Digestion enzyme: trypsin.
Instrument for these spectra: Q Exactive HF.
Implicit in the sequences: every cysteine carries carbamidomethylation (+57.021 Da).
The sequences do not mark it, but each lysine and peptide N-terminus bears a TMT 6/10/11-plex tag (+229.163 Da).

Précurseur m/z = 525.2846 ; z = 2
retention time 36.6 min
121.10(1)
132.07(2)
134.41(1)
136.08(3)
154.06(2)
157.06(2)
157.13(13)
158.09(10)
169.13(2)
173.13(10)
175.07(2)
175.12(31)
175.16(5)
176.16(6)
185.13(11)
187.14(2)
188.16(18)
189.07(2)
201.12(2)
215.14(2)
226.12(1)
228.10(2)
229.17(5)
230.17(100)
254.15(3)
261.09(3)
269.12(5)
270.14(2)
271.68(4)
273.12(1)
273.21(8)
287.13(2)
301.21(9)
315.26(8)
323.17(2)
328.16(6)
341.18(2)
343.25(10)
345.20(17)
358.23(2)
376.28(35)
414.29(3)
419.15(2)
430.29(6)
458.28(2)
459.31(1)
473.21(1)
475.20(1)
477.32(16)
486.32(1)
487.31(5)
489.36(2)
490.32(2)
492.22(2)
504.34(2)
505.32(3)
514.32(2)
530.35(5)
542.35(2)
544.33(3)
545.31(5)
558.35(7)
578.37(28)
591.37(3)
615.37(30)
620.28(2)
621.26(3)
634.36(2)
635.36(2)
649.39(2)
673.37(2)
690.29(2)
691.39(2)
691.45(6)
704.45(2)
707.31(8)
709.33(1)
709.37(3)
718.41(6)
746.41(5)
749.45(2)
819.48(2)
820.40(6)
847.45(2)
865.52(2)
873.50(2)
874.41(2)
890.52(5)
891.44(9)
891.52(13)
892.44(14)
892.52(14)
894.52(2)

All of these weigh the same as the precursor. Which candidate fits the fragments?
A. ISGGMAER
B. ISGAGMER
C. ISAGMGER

Answer: B

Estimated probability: 0.99
Ion assignments:
158.09  y1-NH3
175.12  y1
230.17  intact tag
273.12  int. SGAG
287.13  y2-NH3
315.26  a1
343.25  b1
430.29  b2
459.31  a3
475.20  y4-NH3
487.31  b3
492.22  y4
530.35  a4
558.35  b4
615.37  b5
620.28  y6
690.29  y7-NH3
707.31  y7
718.41  a6
746.41  b6